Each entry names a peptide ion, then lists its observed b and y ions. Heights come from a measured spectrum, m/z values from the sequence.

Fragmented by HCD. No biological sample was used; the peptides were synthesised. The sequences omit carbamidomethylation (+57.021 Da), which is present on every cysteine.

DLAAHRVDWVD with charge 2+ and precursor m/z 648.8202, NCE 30
134.045	3	y1+
229.118	50	b2+
233.113	17	y2+
300.155	39	b3+
332.680	1	b6++
371.193	6	b4+
382.214	4	b7++
419.193	7	y3+
439.728	82	b8++
463.728	9	y7++
499.246	10	y8++
508.251	9	b5+
532.767	100	b9++
534.765	23	y9++
582.301	46	b10++
591.307	14	y10++
664.353	10	b6+
763.421	9	b7+
789.389	19	y6+
878.448	45	b8+
926.448	39	y7+
997.485	32	y8+
1064.527	32	b9+
1068.522	31	y9+

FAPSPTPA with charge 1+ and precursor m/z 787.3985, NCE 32
187.108	100	y2+
219.113	6	b2+
288.155	6	y3+
316.166	4	b3+
385.208	37	y4+
403.198	4	b4+
472.240	8	y5+
500.250	2	b5+
569.293	46	y6+
601.298	7	b6+
640.330	5	y7+

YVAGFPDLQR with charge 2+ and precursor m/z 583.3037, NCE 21
175.119	2	y1+
263.139	73	b2+
303.178	1	y2+
314.674	4	y5++
334.176	17	b3+
388.208	3	y6++
391.198	7	b4+
416.262	3	y3+
452.238	18	y8++
501.772	5	y9++
531.289	1	y4+
538.266	23	b5+
628.341	78	y5+
775.410	10	y6+
832.431	28	y7+
903.468	100	y8+
1002.537	2	y9+